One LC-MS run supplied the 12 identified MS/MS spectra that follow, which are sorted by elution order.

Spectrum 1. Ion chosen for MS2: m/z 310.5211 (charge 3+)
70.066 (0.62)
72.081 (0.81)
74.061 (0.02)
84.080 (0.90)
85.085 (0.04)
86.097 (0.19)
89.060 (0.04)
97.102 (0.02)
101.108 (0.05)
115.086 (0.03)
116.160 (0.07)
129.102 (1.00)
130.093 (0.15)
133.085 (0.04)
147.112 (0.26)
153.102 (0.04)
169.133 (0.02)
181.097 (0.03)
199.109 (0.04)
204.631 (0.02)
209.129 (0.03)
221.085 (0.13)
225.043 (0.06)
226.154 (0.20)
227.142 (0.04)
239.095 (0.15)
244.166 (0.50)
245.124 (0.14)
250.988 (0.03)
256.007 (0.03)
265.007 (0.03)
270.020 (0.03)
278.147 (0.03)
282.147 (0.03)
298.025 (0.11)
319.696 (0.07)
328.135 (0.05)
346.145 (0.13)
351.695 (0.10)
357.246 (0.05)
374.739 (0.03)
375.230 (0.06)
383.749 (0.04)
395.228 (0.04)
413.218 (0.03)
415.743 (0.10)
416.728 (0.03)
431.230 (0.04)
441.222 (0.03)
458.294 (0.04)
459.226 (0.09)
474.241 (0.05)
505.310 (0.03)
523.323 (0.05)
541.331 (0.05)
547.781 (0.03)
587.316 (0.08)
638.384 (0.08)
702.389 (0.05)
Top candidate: VKPM[+15.9949]TLPK (prob. 0.99)
Backbone bonds with an ion: 6 of 7
Organism: Streptococcus pneumoniae
Stretches of unproven order: P3-M4
Peaks accounted for:
ion	m/z
y1	147.11
y1++	74.06
y2	244.17
y3	357.25
y4	458.29
y6	702.39
y6++	351.70
y7++	415.74
y1-H2O	129.10
y2-H2O	226.15
y2-NH3	227.14
y5-CH4SO	541.33
y5-H2O	587.32
y6-CH4SO	638.38
y6-CH4SO++	319.70
b5-H2O++	278.15
int. PM[+15.9949]T	346.15
int. PM[+15.9949]TL	459.23
int. KPM[+15.9949]T	474.24
immonium P	70.07
immonium V	72.08
immonium K-NH3	84.08
immonium L/I	86.10
immonium K	101.11
immonium K-NH3 isotope	85.09

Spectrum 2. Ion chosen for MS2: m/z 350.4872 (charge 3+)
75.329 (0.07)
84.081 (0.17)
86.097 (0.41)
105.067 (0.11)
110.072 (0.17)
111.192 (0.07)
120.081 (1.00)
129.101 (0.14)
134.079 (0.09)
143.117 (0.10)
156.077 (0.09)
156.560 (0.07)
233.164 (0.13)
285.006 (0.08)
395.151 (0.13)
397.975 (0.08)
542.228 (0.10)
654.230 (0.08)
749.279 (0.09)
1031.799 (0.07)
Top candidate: FISC[+57.0215]DRDH (prob. 0.90)
Backbone bonds with an ion: 3 of 7
Organism: Streptococcus pneumoniae
Stretches of unproven order: F1-I2, S3-C4, D5-D7
Peaks accounted for:
ion	m/z
y1	156.08
y4	542.23
y6++	395.15
a2	233.16
immonium L/I	86.10
immonium H	110.07
immonium F	120.08

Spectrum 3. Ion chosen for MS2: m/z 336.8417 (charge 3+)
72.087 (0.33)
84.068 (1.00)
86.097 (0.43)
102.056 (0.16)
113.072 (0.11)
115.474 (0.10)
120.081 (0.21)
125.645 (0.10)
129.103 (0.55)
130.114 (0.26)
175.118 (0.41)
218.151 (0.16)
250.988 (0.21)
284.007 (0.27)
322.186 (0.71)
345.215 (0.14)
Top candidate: KVQESDFR (prob. 0.90)
Backbone bonds with an ion: 2 of 7
Organism: Streptococcus pneumoniae
Stretches of unproven order: K1-D6
Peaks accounted for:
ion	m/z
y1	175.12
y2	322.19
immonium E	102.06
immonium F	120.08

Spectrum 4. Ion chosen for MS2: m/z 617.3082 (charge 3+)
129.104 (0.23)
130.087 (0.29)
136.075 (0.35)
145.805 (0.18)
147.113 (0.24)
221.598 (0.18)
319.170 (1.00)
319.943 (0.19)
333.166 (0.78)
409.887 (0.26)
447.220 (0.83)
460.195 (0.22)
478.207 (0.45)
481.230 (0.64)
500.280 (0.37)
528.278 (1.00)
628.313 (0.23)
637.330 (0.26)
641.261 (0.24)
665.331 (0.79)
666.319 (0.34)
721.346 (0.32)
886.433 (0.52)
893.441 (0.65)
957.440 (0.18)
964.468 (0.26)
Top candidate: RHYAHIDAPGHADYVK (prob. 0.90)
Backbone bonds with an ion: 6 of 15
Organism: Streptococcus pneumoniae
Stretches of unproven order: R1-H5, I6-D7, P9-H11, A12-D13, Y14-V15
Peaks accounted for:
ion	m/z
y1	147.11
y8	886.43
b5	665.33
b5++	333.17
b7	893.44
b7++	447.22
b8	964.47
b11++	628.31
b13++	721.35
y1-H2O	129.10
y1-NH3	130.09
a5	637.33
int. PGHAD	478.21
immonium Y	136.08

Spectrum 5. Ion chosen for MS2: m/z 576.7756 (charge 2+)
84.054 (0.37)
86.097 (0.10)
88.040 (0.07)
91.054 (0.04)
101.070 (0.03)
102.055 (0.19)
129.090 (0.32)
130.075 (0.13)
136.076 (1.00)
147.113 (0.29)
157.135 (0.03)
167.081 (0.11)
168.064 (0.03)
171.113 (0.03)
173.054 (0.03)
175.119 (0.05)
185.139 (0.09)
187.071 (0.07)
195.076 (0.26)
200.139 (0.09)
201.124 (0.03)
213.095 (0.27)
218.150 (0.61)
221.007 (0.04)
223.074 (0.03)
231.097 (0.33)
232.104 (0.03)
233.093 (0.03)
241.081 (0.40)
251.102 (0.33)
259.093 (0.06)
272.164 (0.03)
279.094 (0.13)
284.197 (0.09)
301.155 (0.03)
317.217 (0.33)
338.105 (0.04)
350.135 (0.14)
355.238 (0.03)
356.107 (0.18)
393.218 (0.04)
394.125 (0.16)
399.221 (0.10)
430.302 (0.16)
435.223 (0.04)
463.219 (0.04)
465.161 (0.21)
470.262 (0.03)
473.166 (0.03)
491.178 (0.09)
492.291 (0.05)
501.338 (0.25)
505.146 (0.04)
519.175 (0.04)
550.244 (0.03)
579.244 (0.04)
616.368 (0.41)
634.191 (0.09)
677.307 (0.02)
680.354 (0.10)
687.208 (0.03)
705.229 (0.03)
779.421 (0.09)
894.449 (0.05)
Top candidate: EEDYDALVAK (prob. 0.99)
Backbone bonds with an ion: 8 of 9
Organism: Streptococcus pneumoniae
Stretches of unproven order: none
Peaks accounted for:
ion	m/z
y1	147.11
y2	218.15
y3	317.22
y4	430.30
y5	501.34
y6	616.37
y7	779.42
y8	894.45
b2	259.09
y2-H2O	200.14
y2-NH3	201.12
b2-H2O	241.08
b3-H2O	356.11
b4-H2O	519.18
b5-H2O	634.19
b6-H2O	705.23
a1	102.06
a2	231.10
int. VA	171.11
int. DA	187.07
int. ALV	284.20
int. YDA	350.14
int. DYD	394.13
int. DALV	399.22
int. YDAL	463.22
int. DYDA	465.16
immonium L/I	86.10
immonium D	88.04
immonium Y	136.08

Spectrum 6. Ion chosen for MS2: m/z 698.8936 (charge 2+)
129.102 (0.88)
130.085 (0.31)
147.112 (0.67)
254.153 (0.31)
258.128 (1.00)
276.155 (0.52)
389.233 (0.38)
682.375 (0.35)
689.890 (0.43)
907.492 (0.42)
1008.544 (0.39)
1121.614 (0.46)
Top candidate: RPEVLSPAGTLEK (prob. 0.90)
Backbone bonds with an ion: 5 of 12
Organism: Streptococcus pneumoniae
Stretches of unproven order: R1-S6, P7-G9
Peaks accounted for:
ion	m/z
y1	147.11
y2	276.16
y3	389.23
b6	682.38
b9	907.49
b10	1008.54
b11	1121.61
y1-H2O	129.10
y1-NH3	130.09
precursor-H2O++	689.89

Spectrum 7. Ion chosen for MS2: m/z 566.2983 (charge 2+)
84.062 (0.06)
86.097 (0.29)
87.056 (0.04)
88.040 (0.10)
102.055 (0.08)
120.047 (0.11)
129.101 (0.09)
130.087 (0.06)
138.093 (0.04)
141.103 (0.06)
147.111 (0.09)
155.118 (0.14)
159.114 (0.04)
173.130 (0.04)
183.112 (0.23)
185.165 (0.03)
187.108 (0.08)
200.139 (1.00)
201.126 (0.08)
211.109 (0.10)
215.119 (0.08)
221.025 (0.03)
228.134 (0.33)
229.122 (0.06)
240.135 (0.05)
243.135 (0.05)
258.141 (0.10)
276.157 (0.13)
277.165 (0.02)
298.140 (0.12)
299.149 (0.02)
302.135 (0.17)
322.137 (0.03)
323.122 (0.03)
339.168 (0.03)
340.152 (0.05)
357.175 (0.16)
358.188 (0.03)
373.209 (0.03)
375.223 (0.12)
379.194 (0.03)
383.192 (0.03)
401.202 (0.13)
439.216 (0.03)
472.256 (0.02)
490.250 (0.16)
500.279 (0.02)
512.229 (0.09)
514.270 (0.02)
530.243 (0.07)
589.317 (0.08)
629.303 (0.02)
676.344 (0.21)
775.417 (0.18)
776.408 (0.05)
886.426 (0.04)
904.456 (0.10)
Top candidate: NLEVSVDVEK (prob. 0.99)
Backbone bonds with an ion: 8 of 9
Organism: Streptococcus pneumoniae
Stretches of unproven order: N1-L2
Peaks accounted for:
ion	m/z
y1	147.11
y2	276.16
y3	375.22
y4	490.25
y5	589.32
y6	676.34
y7	775.42
y8	904.46
b2	228.13
b3	357.18
y1-H2O	129.10
y1-NH3	130.09
y2-H2O	258.14
b2-NH3	211.11
b3-H2O	339.17
b3-NH3	340.15
b4-NH3	439.22
a1	87.06
a2	200.14
int. VS-CO	159.11
int. VS	187.11
int. LE	243.14
int. SVD	302.14
int. VSVD	401.20
immonium L/I	86.10
immonium D	88.04
immonium E	102.06

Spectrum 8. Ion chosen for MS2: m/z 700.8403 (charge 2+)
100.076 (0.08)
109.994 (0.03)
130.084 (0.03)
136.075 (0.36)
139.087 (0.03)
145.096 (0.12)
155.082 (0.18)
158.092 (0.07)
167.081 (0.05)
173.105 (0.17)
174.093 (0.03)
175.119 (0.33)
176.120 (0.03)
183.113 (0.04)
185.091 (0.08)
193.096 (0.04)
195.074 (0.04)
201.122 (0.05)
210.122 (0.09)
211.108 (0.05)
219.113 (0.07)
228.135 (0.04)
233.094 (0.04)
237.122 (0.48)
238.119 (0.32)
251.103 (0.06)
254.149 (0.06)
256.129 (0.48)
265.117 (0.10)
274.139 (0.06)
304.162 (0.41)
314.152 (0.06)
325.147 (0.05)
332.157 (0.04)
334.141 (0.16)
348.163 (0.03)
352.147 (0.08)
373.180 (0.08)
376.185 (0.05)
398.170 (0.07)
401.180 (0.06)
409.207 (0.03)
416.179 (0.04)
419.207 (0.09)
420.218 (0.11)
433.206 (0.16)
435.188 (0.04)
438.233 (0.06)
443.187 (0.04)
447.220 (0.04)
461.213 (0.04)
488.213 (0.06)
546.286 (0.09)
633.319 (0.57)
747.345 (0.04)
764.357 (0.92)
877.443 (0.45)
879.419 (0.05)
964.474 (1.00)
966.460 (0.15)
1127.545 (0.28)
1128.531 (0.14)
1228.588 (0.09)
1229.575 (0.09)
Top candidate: ATTYSIMSIEER (prob. 0.99)
Backbone bonds with an ion: 10 of 11
Organism: Streptococcus pneumoniae
Stretches of unproven order: A1-T2
Peaks accounted for:
ion	m/z
y1	175.12
y2	304.16
y3	433.21
y4	546.29
y5	633.32
y6	764.36
y7	877.44
y8	964.47
y9	1127.55
y10	1228.59
b3	274.14
y1-NH3	158.09
y3-NH3	416.18
b2-H2O	155.08
b3-H2O	256.13
a2	145.10
int. SI-H2O	183.11
int. SI	201.12
int. TY-CO	237.12
int. YS	251.10
int. TY	265.12
immonium Y	136.08

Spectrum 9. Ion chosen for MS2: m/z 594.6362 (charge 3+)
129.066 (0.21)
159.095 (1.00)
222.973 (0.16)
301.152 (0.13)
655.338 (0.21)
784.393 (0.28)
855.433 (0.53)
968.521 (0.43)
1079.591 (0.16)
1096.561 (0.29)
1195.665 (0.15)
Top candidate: GAAWNSVQIAETLHER (prob. 0.90)
Backbone bonds with an ion: 6 of 15
Organism: Streptococcus pneumoniae
Stretches of unproven order: G1-A2, A3-S6, E11-R16
Peaks accounted for:
ion	m/z
y6	784.39
y7	855.43
y8	968.52
y9	1096.56
y10	1195.67
b2	129.07
int. NSV	301.15
immonium W	159.10

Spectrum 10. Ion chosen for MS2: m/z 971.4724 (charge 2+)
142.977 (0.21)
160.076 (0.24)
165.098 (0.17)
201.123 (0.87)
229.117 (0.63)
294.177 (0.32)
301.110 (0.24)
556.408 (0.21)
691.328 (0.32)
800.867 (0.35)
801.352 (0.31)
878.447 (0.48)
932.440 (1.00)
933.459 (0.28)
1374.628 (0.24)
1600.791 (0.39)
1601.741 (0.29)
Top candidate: DLLPEGFTHPGSPNGEFK (prob. 0.90)
Backbone bonds with an ion: 6 of 17
Organism: Streptococcus pneumoniae
Stretches of unproven order: D1-L2, P4-E5, G6-H9, P10-S12, P13-E16, F17-K18
Peaks accounted for:
ion	m/z
y2	294.18
y6	691.33
y9	932.44
y13	1374.63
y15++	800.87
b2	229.12
a2	201.12
int. NGE	301.11

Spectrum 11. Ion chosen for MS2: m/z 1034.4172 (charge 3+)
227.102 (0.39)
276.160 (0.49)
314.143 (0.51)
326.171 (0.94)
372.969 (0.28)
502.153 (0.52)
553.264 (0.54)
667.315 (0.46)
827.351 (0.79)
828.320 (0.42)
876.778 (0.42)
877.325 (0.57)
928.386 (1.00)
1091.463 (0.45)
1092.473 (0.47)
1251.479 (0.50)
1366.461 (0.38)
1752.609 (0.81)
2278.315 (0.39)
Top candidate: NAQFAEDFTPLDPEC[+57.0215]DC[+57.0215]YTC[+57.0215]NNYTR (prob. 0.90)
Backbone bonds with an ion: 9 of 24
Organism: Streptococcus pneumoniae
Stretches of unproven order: N1-Q3, F4-D12, P13-D16, N22-Y23, T24-R25
Peaks accounted for:
ion	m/z
y2	276.16
y4	553.26
y5	667.32
y6	827.35
y7	928.39
y8	1091.46
y9	1251.48
y13	1752.61
b3	314.14
int. PE	227.10
int. PLD	326.17
int. DPEC[+57.0215]	502.15
y8 isotope	1092.47

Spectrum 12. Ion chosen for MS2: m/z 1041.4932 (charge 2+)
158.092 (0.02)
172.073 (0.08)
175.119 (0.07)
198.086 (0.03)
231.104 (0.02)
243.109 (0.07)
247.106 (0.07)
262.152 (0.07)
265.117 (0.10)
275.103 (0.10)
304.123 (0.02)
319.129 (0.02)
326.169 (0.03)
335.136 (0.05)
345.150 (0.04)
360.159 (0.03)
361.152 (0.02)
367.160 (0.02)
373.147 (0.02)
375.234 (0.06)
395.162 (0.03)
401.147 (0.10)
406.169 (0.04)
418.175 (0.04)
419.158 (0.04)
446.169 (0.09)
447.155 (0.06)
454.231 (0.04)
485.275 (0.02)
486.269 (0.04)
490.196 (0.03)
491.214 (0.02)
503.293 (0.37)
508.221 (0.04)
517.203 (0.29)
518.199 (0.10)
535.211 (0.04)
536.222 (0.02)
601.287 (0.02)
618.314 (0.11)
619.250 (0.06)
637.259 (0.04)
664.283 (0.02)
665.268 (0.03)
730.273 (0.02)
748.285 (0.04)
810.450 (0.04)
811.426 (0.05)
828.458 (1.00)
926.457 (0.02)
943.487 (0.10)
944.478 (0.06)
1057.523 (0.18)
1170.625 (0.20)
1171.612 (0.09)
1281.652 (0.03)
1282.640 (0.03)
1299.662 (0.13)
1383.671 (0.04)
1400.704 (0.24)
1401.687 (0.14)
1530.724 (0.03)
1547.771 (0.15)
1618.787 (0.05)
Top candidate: EYGNAFTELNDPIDQLSR (prob. 0.99)
Backbone bonds with an ion: 13 of 17
Organism: Streptococcus pneumoniae
Stretches of unproven order: E1-N4, P12-I13
Peaks accounted for:
ion	m/z
y1	175.12
y2	262.15
y3	375.23
y4	503.29
y5	618.31
y7	828.46
y8	943.49
y9	1057.52
y10	1170.63
y11	1299.66
y12	1400.70
y13	1547.77
y14	1618.79
b5	535.21
y1-NH3	158.09
y4-H2O	485.28
y4-NH3	486.27
y5-NH3	601.29
y7-H2O	810.45
y7-NH3	811.43
y8-NH3	926.46
y11-H2O	1281.65
y11-NH3	1282.64
y12-NH3	1383.67
y13-NH3	1530.72
b2-H2O	275.10
b4-H2O	446.17
b4-NH3	447.16
b5-H2O	517.20
b6-H2O	664.28
b6-NH3	665.27
a2	265.12
int. GN	172.07
int. GNA	243.11
int. DPI	326.17
int. YGN	335.14
int. YGNA	406.17
int. PIDQ	454.23

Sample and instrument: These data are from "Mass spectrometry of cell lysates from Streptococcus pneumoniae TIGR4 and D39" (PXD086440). Organisms in this study: Streptococcus pneumoniae TIGR4 and Streptococcus pneumoniae D39. Cell lysates of Streptococcus pneumoniae strains TIGR4, a TIGR4 prp deletion mutant and D39 were fractionated by size-exclusion chromatography to identify an unknown protease. Protein bands from SDS-PAGE of the collected fractions were excised and identified by LC-MS/MS. The sample: strain: D39; genotype: wild type; material: cell lysate; extract: size-exclusion fractions 4-5, >10 kDa, SDS-PAGE band. Peptides were produced with trypsin as the protease. For these measurements the instrument was Q Exactive HF.